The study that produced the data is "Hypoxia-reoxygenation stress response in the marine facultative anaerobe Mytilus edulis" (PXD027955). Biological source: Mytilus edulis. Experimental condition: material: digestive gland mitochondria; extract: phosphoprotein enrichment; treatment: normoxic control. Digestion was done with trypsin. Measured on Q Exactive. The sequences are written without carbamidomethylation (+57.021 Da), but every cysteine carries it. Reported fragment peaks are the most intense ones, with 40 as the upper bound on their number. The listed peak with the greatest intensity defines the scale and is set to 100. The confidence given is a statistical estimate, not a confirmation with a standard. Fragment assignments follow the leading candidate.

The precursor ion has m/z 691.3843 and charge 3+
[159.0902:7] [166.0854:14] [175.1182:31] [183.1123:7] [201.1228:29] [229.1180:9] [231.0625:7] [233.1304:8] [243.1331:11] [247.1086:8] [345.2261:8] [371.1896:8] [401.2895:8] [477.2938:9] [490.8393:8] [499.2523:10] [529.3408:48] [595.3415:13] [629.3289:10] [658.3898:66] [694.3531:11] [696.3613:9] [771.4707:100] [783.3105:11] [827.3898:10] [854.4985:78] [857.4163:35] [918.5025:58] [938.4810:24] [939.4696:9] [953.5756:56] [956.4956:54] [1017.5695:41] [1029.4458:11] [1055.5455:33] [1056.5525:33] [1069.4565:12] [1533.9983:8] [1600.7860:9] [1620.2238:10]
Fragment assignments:
* 175.1182 = y1+ +R
* 401.2895 = y3+ +IL
* 529.3408 = y4+ +Q
* 658.3898 = y5+ +E
* 771.4707 = y6+ +L
* 918.5025 = y7+ +M[Oxidation]
* 1017.5695 = y8+ +V
* 243.1331 = b2+ +EL
* 857.4163 = b7+
* 956.4956 = b8+ +V
* 1055.5455 = b9+ +V
* 953.5756 = y8-CH4SO+
* 595.3415 = b5-H2O+
* 938.4810 = b8-H2O+
* 939.4696 = b8-NH3+
* 247.1086 = internal VM[Oxidation]
* 371.1896 = internal LEQ
* 1056.5525 = b9+ iso1
Call: ELEKLEDVVVM[Oxidation]LEQILR
Conf.: near certain, 99%
Modified residues: oxidation on M11; Molecular formula: C91H158N22O30S; Monoisotopic mass: 2071.1235 Da; Cleavages seen: 10 of 16; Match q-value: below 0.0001; Protein match: Rho family-interacting cell polarization regulator 1 (MEDL_67238, A0A8S3VF79); Protein positions: 620-636; Species: Mytilus edulis; Order taken from the database: E1-L2, E3-D7